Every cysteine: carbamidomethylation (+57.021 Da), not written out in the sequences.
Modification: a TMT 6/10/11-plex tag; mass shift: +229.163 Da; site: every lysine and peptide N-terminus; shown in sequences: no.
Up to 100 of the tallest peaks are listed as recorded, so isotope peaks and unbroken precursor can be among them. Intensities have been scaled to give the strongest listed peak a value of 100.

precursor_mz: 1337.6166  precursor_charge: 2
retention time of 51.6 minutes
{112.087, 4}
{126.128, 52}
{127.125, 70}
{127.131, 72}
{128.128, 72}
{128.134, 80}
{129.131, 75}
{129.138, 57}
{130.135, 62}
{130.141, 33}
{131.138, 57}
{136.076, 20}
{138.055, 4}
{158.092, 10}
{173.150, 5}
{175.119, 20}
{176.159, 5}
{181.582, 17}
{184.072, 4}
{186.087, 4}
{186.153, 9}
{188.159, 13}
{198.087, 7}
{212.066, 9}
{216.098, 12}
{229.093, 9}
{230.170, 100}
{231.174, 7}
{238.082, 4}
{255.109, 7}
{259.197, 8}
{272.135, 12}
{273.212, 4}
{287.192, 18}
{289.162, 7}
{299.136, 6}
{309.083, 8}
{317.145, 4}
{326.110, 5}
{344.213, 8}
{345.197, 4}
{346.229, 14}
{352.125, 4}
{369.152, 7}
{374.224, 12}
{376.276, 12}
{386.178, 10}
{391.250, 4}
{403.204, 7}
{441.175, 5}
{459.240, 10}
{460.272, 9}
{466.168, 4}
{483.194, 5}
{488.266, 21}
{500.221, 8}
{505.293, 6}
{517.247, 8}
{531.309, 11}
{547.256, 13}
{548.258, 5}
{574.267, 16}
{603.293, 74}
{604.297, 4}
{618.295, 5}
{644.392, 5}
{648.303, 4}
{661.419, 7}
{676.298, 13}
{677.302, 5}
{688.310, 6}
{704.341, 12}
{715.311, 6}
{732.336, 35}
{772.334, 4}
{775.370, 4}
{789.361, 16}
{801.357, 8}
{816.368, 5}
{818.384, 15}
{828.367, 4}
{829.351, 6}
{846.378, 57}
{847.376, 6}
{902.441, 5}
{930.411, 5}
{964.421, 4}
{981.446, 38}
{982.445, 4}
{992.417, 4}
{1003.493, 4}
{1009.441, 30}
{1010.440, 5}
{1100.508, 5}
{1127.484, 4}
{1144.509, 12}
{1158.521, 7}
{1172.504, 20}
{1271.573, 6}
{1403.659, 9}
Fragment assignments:
| m/z | ion |
|---|---|
| 112.087 | imm(R-NH3) |
| 126.128 | reporter ion |
| 127.125 | reporter ion |
| 127.131 | reporter ion |
| 128.128 | reporter ion |
| 128.134 | reporter ion |
| 129.131 | reporter ion |
| 129.138 | reporter ion |
| 130.135 | reporter ion |
| 130.141 | reporter ion |
| 131.138 | reporter ion |
| 136.076 | imm(Y) |
| 158.092 | y1-NH3 |
| 175.119 | y1 |
| 186.087 | int. GQ |
| 198.087 | int. TN-H2O |
| 216.098 | int. TN |
| 229.093 | int. NN |
| 230.170 | intact tag |
| 231.174 | intact tag iso1 |
| 259.197 | a1 |
| 272.135 | y2-NH3 |
| 287.192 | b1 |
| 289.162 | y2 |
| 299.136 | int. TNT-H2O |
| 317.145 | int. TNT |
| 346.229 | a2 |
| 374.224 | b2 |
| 386.178 | y3-NH3 |
| 403.204 | y3 |
| 441.175 | int. NYY |
| 460.272 | a3 |
| 488.266 | b3 |
| 500.221 | y4-NH3 |
| 517.247 | y4 |
| 603.293 | b4 |
| 604.297 | b4 iso1 |
| 618.295 | y5 |
| 704.341 | a5 |
| 715.311 | b5-NH3 |
| 732.336 | b5 |
| 772.334 | y7-NH3 |
| 789.361 | y7 |
| 818.384 | a6 |
| 828.367 | b6-H2O |
| 829.351 | b6-NH3 |
| 846.378 | b6 |
| 847.376 | b6 iso1 |
| 902.441 | y8 |
| 981.446 | a7 |
| 982.445 | a7 iso1 |
| 992.417 | b7-NH3 |
| 1003.493 | y9 |
| 1009.441 | b7 |
| 1010.440 | b7 iso1 |
| 1100.508 | y10-NH3 |
| 1144.509 | a8 |
| 1172.504 | b8 |
| 1271.573 | b9 |
| 1403.659 | y13 |
What it could be:
- GSNDENYYVGQTNTIGNTNNNR	98%
Theoretical neutral mass: 2673.2218 Da; Mass error: -1.2 ppm; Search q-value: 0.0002; Taxon: Plasmodium falciparum; Observed mass: 2673.219 Da; Residues whose order the peaks leave open: G10-N13, G16-N17

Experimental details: Organism of origin: Plasmodium falciparum 3D7. Enzyme used for proteolysis: trypsin. The instrument was Orbitrap Eclipse, and the fragmentation method was HCD.